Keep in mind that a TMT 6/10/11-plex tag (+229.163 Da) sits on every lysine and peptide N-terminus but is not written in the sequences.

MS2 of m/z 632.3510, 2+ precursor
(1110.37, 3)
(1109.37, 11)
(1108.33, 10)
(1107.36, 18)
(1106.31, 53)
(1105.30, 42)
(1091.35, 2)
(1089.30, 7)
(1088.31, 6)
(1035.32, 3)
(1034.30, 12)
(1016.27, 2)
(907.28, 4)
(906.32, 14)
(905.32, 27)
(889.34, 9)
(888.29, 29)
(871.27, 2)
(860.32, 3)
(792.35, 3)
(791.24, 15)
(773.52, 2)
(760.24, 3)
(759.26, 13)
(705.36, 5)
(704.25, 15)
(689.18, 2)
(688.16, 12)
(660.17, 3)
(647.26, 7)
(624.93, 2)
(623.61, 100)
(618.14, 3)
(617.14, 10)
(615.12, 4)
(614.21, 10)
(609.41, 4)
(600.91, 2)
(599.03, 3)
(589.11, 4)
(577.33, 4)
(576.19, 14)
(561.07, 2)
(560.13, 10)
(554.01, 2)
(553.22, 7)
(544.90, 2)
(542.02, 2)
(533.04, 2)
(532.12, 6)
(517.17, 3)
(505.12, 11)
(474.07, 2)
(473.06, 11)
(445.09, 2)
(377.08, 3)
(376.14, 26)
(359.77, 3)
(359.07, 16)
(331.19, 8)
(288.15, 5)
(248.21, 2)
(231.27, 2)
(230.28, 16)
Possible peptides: {"ENSGAAEK": 0.99}
Mods: only the fixed ones | Molecular formula: C47[13C]8H92N12[15N]2O19 | Precursor error: +0.2 ppm | Protein match: Insulin-like growth factor 2 mRNA-binding protein 2 (IGF2BP2, Q9Y6M1) | Protein positions: 233-240 | Protein's organism: Homo sapiens | Measured neutral mass: 1262.687 Da | Stretches of unproven order: none
Fragment assignments:
- 331.19: a1
- 359.07: b1
- 376.14: y1
- 377.08: y1 iso1
- 445.09: a2
- 473.06: b2
- 474.07: b2 iso1
- 505.12: y2
- 532.12: a3
- 560.13: b3
- 561.07: b3 iso1
- 576.19: y3
- 577.33: y3 iso1
- 589.11: a4
- 617.14: b4
- 618.14: b4 iso1
- 623.61: parent-H2O²⁺
- 647.26: y4
- 660.17: a5
- 688.16: b5
- 689.18: b5 iso1
- 704.25: y5
- 705.36: y5 iso1
- 759.26: b6
- 760.24: b6 iso1
- 791.24: y6
- 792.35: y6 iso1
- 860.32: a7
- 871.27: b7-NH3
- 888.29: b7
- 889.34: b7 iso1
- 905.32: y7
- 906.32: y7 iso1

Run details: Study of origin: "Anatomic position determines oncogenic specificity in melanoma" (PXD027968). Organism of origin: Homo sapiens. Sample conditions: strain: WM3918; material: melanoma cells; genotype: CRKL overexpression; extract: anti-V5 immunoprecipitation; multiplexed groups: V5-tagged CRKL bait (6 replicates) and untagged CRKL control (5 replicates). Digest: trypsin. Mass spectrometer Orbitrap Fusion Lumos, fragmentation CID. The fragment scans are low resolution (about ±0.5 m/z).